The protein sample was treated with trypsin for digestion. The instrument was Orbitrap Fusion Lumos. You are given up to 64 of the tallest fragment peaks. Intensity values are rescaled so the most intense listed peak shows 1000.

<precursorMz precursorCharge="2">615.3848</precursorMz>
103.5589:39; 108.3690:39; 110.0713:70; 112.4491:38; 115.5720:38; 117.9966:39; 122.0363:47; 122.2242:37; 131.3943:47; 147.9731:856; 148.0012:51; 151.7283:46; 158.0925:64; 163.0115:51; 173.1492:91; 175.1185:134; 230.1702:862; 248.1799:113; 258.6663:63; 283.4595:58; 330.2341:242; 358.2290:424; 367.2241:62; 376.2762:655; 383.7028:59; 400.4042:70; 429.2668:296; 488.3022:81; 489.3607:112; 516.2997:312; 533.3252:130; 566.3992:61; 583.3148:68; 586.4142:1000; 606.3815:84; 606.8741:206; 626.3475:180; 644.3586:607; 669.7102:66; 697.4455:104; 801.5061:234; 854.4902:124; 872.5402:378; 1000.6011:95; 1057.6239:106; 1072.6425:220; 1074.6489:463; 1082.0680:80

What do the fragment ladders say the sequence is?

Given a precursor m/z of 615.3848 and a charge of 2+, the neutral mass equals 1228.755 Da.

Series: y; read from: C-terminus; start: water plus a proton (19.018):
y1 376.2762: +357.2584 = K(+229.16)
y2 489.3607: +113.0845 = L/I
y3 586.4142: +97.0535 = P
y5 801.5061: +215.0919 = possibly N + T, or Q + S
y6 872.5402: +71.0341 = A
Last y -> MH+ (whole peptide): 357.22 = Q with the terminal +229.16

b fragments, read from the N-terminus, starting with one proton (1.007):
b1 358.2290: +357.2217 = Q with the terminal +229.16
b2 429.2668: +71.0378 = A
b3 516.2997: +87.0329 = S
b4 644.3586: +128.0589 = Q
b6 854.4902: +210.1316 = possibly L/I + P
Subtracting water and the last b ion from MH+: 357.26 = K(+229.16)

(+229.16)-QASQPIK(+229.16) is the matched peptide, and its calculated mass is 1228.755 Da. The mass differences alone cannot distinguish L from I.

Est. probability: 99%
Interpreted peaks:
y(1) +K(+229.16): 376.2762
y(2) +I: 489.3607
y(3) +P: 586.4142
y(5) +SQ: 801.5061
y(6) +A: 872.5402
b(1) +(+229.16)-Q: 358.2290
b(2) +A: 429.2668
b(3) +S: 516.2997
b(4) +Q: 644.3586
b(6) +PI: 854.4902
y(4)-NH3: 697.4455
b(4)-H2O: 626.3475
a(1): 330.2341
a(3): 488.3022
precursor-H2O²⁺: 606.3815
precursor-NH3²⁺: 606.8741
tag ion: 230.1702